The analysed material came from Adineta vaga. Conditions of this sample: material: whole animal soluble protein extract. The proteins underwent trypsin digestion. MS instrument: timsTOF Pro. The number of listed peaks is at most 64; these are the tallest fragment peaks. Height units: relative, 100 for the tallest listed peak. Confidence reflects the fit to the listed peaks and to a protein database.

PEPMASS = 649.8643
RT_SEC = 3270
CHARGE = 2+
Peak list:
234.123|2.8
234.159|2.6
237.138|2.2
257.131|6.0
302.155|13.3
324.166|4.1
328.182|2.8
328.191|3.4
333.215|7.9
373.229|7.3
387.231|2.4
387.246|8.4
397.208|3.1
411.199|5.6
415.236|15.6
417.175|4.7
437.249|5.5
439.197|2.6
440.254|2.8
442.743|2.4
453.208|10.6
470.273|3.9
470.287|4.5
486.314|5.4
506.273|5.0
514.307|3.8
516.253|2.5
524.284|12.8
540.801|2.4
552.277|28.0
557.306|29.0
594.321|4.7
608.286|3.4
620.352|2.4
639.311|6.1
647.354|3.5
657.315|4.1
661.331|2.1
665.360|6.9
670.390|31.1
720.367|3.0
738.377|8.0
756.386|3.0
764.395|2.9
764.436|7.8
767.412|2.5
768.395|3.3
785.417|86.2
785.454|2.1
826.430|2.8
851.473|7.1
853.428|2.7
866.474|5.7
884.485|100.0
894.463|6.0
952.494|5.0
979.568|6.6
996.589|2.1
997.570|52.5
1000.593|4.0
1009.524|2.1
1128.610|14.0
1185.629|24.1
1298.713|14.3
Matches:
1. LGMLVDLSHVSK, 0.99
PTMs: none
Chemical formula: C57H99N15O17S
Share of listed intensity explained: 73%
Bonds covered: 9 of 11
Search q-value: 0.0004
Observed mass: 1297.714 Da
Fragment ions:
  302.155 b_3
  324.166 internal-SHV
  333.215 y_3
  387.246 a_4
  411.199 internal-SHVS
  415.236 b_4
  437.249 internal-LSHV
  442.743 y_8++
  453.208 internal-DLSH
  470.273 y_4
  486.314 a_5
  514.307 b_5
  524.284 b_10-H2O++
  557.306 y_5
  670.390 y_6
  767.412 y_7-H2O
  768.395 y_7-NH3
  785.417 y_7
  866.474 y_8-H2O
  884.485 y_8
  979.568 y_9-H2O
  997.570 y_9
  1128.610 y_10
  1185.629 y_11
  1298.713 precursor